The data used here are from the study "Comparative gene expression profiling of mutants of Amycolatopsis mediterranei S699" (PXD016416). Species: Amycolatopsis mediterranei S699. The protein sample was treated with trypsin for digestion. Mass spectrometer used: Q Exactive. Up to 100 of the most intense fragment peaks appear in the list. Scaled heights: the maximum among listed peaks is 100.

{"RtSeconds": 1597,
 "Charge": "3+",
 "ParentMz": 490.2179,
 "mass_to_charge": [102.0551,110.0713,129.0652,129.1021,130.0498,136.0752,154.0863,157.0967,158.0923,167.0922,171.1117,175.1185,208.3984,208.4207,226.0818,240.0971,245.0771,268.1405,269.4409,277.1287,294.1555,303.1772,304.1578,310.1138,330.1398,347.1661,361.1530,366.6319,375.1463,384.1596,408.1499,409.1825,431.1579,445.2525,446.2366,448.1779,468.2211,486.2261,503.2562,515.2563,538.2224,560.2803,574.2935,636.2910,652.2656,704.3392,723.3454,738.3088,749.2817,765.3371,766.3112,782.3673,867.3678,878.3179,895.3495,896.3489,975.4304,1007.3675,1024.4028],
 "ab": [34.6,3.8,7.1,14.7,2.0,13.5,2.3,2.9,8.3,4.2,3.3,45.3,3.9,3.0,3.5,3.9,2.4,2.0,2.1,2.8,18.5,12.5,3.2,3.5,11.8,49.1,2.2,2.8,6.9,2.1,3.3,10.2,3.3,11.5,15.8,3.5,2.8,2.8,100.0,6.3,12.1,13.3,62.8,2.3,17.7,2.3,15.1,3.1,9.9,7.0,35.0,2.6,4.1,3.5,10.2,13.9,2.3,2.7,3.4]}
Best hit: [Carbamidomethyl]-VHDENNEAGVGDR
Posterior probability: 70%
Also possible: VH[Carbamidomethyl]DENNEAGVGDR 15%
These differ only in where the modification sits.
From protein: Small ribosomal subunit protein uS17 (rpsQ, A0A9R0U646)
Precursor neutral mass: 1467.632 Da
Marked peaks for the first candidate:
ion	m/z
E immonium	102.0551
H immonium	110.0713
int. AG	129.0652
a1	129.1021
b1	157.0967
y1-NH3	158.0923
y1	175.1185
int. DE	245.0771
b2	294.1555
y3-NH3	330.1398
y3	347.1661
b6-NH3++	375.1463
b3	409.1825
y4	446.2366
b7++	448.1779
y5-NH3	486.2261
y5	503.2562
b4	538.2224
y6	574.2935
b5	652.2656
b6-NH3	749.2817
b6	766.3112
b7-NH3	878.3179
b7	895.3495